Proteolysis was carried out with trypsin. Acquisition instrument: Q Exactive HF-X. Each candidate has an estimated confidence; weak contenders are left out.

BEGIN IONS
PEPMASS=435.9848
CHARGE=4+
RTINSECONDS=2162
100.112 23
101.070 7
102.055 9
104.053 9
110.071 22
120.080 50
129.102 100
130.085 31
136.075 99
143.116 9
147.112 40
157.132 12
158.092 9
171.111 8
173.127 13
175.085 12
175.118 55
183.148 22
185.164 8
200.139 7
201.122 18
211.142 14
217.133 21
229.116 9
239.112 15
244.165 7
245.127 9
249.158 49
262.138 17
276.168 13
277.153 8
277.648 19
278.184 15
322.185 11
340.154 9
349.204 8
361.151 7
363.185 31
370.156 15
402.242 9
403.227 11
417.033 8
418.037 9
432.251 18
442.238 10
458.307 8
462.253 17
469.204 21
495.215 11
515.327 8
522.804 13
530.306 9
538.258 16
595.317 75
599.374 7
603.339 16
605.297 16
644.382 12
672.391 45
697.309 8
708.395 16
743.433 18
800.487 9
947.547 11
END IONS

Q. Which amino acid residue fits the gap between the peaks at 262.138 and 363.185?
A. The residue matching the gap of 101.047 is threonine (T), residue mass 101.048.

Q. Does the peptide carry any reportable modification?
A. Modifications to report: none.

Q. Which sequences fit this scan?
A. TTHELDPFKPIVTDK
Est. probability: 99%

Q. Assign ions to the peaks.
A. y1-H2O 129.102; imm(F) 120.080; y6 672.391; y1 147.112; y1-NH3 130.085; y3 363.185; imm(H) 110.071; b4 469.204; y4 462.253; y2 262.138; y9 2+ 522.804; int(HELD) 495.215; y8 947.547; b6-H2O 2+ 340.154; y7 800.487; imm(E) 102.055; b6 697.309

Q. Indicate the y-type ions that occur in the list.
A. y1, y2, y3, y4, y6, y7, y8 and y9.

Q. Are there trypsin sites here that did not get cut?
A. No missed cleavages.

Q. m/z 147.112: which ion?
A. m/z 147.112 is assigned as y1, that is, the last residue (K), charge 1+.